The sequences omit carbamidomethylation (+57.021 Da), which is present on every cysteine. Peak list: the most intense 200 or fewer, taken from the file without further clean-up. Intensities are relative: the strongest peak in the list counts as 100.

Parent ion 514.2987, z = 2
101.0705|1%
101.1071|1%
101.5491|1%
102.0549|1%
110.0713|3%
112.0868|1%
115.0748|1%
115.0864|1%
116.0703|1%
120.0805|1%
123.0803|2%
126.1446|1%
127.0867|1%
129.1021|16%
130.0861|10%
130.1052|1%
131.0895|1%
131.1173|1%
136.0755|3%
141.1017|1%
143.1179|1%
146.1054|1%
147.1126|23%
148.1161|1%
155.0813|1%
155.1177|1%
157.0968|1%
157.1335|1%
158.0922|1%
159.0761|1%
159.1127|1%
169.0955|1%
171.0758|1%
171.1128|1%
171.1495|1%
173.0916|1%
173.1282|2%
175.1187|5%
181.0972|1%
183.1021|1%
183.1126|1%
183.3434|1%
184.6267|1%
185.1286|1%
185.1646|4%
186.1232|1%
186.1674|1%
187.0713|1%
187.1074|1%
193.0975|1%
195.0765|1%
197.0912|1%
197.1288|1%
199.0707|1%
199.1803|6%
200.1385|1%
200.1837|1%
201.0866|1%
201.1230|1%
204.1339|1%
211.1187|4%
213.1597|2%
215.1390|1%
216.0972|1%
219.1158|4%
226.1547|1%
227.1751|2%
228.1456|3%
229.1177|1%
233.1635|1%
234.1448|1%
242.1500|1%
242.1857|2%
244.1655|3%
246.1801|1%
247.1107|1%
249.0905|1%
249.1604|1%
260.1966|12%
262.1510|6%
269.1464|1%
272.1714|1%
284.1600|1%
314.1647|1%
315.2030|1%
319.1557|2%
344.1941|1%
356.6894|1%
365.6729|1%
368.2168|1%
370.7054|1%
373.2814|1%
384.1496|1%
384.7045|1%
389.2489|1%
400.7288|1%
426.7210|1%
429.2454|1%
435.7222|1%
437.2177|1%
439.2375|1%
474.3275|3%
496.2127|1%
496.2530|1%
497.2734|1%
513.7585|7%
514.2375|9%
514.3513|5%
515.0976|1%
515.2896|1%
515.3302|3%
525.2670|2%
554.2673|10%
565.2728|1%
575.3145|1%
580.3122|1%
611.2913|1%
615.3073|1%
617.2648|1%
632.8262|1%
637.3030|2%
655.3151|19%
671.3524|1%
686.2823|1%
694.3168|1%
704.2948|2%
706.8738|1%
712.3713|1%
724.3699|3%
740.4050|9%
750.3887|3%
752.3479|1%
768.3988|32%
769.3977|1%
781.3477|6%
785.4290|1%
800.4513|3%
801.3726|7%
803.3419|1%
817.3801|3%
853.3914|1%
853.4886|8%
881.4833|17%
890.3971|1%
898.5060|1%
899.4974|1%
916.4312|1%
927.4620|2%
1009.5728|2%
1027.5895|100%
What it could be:
  ARPNDTILK (prob. 98%)
Modifications: none
Backbone bonds with an ion: 6 of 8
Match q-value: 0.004
Precursor neutral mass: 1026.583 Da
Order not fixed by the main ion series: A1-R2, P3-N4
Annotated peaks:
- 1027.5895: parent
- 768.3988: b7
- 147.1126: y1
- 655.3151: b6
- 881.4833: b8
- 129.1021: y1-18
- 260.1966: y2
- 130.0861: y1-17
- 554.2673: b5
- 740.4050: a7
- 853.4886: a8
- 199.1803: int. IL-28
- 211.1187: b2-17
- 800.4513: y7
- 474.3275: y4
- 750.3887: b7-18
- 228.1456: b2
- 637.3030: b6-18
- 227.1751: int. IL
- 242.1857: y2-18
- 319.1557: b6-18^2+
- 769.3977: b7 isotope
- 148.1161: y1 isotope
- 130.1052: y1-18 isotope
- 384.7045: b7^2+
- 373.2814: y3
- 400.7288: y7^2+
- 101.1071: imm K
- 215.1390: int. TI
- 112.0868: imm R-17
- 197.1288: int. TI-18
- 439.2375: b4
- 200.1837: int. IL-28 isotope
- 131.0895: y1-17 isotope

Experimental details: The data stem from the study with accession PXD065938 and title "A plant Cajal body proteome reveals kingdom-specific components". In terms of species, the sample is from Nicotiana benthamiana. Sample conditions: material: leaf nuclear fractions and isolated Cajal bodies; extract: fluorescence-activated sorted nuclei and particles, crosslink reversed; method: label-free, Orbitrap Exploris 480, top20 HCD; pooled peak list. Cleavage enzyme: trypsin. Charge deconvolution was applied to those fragments whose charge was readable.